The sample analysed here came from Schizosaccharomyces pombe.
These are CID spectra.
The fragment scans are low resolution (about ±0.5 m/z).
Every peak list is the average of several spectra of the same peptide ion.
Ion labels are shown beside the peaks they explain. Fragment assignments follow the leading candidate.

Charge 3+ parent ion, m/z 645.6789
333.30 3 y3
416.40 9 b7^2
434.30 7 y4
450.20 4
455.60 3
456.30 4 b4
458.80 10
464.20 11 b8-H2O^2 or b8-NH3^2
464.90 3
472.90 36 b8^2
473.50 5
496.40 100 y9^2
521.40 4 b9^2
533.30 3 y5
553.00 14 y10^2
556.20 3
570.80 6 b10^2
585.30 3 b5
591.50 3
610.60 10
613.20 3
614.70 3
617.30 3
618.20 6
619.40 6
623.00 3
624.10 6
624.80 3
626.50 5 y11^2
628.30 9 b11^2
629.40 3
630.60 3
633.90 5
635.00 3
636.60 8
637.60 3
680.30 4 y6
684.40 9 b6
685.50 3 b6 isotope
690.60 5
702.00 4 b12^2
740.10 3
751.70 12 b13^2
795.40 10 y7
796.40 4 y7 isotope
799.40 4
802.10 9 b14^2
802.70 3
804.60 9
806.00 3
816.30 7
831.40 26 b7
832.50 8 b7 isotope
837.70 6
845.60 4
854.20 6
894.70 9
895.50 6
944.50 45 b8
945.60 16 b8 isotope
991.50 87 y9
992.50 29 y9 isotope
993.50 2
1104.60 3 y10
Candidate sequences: {"KNNVEVFLPVDFVTADK": "near certain"}
PTMs: none; Calculated mass: 1934.0149 Da; Cleavages seen: 11 of 16; From protein: Phosphoglycerate kinase (pgk1, O60101); Protein's organism: Schizosaccharomyces pombe; Order taken from the database: K1-V4, A15-K17